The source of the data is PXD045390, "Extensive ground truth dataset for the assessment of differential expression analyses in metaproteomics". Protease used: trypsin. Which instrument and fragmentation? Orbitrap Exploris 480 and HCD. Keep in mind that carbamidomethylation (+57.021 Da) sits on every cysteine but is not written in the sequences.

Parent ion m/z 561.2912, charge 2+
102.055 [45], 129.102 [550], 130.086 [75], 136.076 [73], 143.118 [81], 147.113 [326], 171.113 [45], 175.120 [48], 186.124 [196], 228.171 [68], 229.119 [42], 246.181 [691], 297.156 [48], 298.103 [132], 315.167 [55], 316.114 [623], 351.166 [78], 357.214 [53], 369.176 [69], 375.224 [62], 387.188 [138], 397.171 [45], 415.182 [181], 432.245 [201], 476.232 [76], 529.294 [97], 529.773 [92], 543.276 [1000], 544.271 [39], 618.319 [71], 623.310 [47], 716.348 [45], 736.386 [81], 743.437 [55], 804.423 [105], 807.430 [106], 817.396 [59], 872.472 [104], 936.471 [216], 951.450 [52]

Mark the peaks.
147.113 (y1 +K); 375.224 (y3 +VE); 623.310 (y5 +TM[+15.9949]); 736.386 (y6 +L); 807.430 (y7 +A); 936.471 (y8 +E); 186.124 (b2 +GK); 315.167 (b3 +E); 129.102 (y1-H2O); 130.086 (y1-NH3); 357.214 (y3-H2O); 872.472 (y8-CH4SO); 297.156 (b3-H2O); 369.176 (b4-NH3); 529.294 (precursor-CH4SO^2); 102.055 (imm(E))

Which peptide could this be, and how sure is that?
1. GKEALTM[+15.9949]VEK 90%

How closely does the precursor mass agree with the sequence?
Theoretical m/z = 561.2972, thus error = -10.7 ppm.